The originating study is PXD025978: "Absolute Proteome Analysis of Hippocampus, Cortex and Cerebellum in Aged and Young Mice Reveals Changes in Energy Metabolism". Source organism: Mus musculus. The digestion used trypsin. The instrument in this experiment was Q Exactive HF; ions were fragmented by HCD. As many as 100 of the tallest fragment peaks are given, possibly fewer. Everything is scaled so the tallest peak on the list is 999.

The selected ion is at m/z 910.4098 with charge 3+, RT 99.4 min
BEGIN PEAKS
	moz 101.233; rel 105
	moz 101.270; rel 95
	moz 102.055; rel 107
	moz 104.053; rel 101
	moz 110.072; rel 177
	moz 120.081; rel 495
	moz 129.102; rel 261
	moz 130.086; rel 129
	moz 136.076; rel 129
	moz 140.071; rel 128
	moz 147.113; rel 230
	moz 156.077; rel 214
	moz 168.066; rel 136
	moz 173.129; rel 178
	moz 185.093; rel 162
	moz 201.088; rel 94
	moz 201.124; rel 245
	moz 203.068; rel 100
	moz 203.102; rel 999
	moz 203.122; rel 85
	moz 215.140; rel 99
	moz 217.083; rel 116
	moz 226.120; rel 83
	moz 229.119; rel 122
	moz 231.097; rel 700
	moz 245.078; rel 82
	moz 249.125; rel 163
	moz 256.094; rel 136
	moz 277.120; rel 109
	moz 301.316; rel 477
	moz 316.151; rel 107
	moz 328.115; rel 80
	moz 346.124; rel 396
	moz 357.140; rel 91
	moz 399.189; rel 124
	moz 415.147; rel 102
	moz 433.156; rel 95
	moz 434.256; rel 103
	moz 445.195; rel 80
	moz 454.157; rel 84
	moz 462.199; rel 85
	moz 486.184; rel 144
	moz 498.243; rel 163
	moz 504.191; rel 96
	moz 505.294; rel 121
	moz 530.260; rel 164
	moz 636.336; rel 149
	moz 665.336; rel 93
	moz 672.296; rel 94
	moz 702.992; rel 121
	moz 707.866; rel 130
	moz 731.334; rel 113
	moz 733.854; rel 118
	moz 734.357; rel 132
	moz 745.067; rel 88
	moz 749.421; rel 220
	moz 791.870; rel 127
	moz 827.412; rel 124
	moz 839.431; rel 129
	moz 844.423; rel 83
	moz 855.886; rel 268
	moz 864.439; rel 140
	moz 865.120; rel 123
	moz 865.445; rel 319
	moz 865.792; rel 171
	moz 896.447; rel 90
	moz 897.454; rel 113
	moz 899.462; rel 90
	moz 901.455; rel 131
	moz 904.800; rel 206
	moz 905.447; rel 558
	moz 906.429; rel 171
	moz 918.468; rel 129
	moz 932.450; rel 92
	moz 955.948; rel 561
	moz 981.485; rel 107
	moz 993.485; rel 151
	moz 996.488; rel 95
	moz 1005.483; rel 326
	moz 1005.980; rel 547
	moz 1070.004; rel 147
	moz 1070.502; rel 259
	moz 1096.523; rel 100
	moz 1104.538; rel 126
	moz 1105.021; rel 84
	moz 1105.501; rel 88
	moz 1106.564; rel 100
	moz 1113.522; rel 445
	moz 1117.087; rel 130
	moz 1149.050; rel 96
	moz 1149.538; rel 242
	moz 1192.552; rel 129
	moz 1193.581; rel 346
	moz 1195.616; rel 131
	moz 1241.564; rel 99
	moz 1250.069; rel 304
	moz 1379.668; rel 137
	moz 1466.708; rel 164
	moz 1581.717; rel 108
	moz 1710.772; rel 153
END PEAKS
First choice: TEDSASEVTVEDSGESLEDLMARMK [0.99]
Modifications: none
Elemental formula: C109H181N29O48S2
Monoisotopic mass: 2728.2055 Da
Precursor error: +0.8 ppm
Matched intensity: 56%
Cleavages seen: 20 of 24
Protein match: Ubiquitin-like modifier-activating enzyme 5 (Uba5, Q8VE47)
Position in protein: 377-401
Stretches of unproven order: T1-E2, T9-V10, G14-E15, R23-M24
Peak identities: y1 147.113, y3 434.256, y4 505.294, y5 636.336, y6 749.421, y7 864.439, y8 993.485, y9 1106.564, y10 1193.581, y12 1379.668, y13 1466.708, y13 2+ 733.854, y14 1581.717, y15 1710.772, y15 2+ 855.886, y17 2+ 955.948, y18 2+ 1005.483, y19 2+ 1070.004, y20 2+ 1113.522, y21 2+ 1149.050, y22 2+ 1192.552, y23 2+ 1250.069, b2 231.097, b3 346.124, b4 433.156, b5 504.191, y1-H2O 129.102, y1-NH3 130.086, y18-H2O 2+ 996.488, y20-NH3 2+ 1105.021, y23-NH3 2+ 1241.564, b3-H2O 328.115, b4-H2O 415.147, b5-H2O 486.184, a2 203.102, VT-CO internal 173.129, VT internal 201.124, DS internal 203.068, SE internal 217.083, EV internal 229.119, ED internal 245.078, SEV internal 316.151, TVED internal 445.195, immonium E 102.055, immonium M 104.053, y13 2+ 13C 734.357, y18 2+ 13C 1005.980, y19 2+ 13C 1070.502